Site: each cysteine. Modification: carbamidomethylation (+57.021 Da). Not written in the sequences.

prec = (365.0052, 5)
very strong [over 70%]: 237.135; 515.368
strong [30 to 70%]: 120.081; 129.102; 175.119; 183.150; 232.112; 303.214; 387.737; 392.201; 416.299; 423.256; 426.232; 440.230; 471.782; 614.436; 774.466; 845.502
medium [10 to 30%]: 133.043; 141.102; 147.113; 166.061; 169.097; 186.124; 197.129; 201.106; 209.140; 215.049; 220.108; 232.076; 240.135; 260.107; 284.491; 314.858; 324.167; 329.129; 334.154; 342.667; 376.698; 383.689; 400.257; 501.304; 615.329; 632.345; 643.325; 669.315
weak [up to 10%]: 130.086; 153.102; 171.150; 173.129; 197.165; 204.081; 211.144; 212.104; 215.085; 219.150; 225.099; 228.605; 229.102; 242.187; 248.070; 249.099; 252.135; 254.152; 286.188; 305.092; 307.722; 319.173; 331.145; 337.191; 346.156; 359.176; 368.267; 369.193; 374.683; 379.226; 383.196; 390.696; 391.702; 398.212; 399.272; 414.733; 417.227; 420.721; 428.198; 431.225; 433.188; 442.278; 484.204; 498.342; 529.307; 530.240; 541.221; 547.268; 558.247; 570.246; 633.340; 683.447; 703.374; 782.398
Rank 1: VHSCGKPIPACVVLKR, very strong
Modifications: only the fixed ones
Calculated mass: 1819.9913 Da
Mass error: -0.9 ppm
Matched intensity: 63%
Backbone bonds with an ion: 13 of 15
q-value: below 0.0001
Observed mass: 1819.990 Da
Residues whose order the peaks leave open: V1-H2, C4-G5
Identified fragments:
mz,ion
133.043,imm C(cam)
141.102,int PA-CO
169.097,int PA
175.119,y1
183.150,int PI-CO
186.124,int GK
204.081,int AC-CO
209.140,a2
211.144,int PI
225.099,int HS
232.076,int AC
232.112,int CV-CO
237.135,b2
242.187,int LK
248.070,int SC
260.107,int CV
286.188,y2-NH3
303.214,y2
305.092,int SCG
307.722,y5++
314.858,y8+++
324.167,b3
329.129,int PAC
331.145,int ACV
346.156,int CGK
359.176,int CVV
374.683,b7-H2O++
379.226,y6-NH3++
383.689,b7++
387.737,y6++
399.272,y3-NH3
416.299,y3
423.256,y7++
428.198,int PACV
431.225,b8-H2O++
433.188,int SCGK
440.230,b8++
471.782,y8++
498.342,y4-NH3
515.368,y4
541.221,b5
614.436,y5
669.315,b6
774.466,y6
845.502,y7

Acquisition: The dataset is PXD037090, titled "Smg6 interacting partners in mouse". The sample derives from Mus musculus. Experimental condition: material: chromatoid body from testis; genotype: control (Smg6 floxed, Ngn3-Cre negative); extract: DDX4 immunoprecipitation (chromatoid body isolation). Proteins were cut into peptides with trypsin. Setup: LTQ Orbitrap Elite, HCD.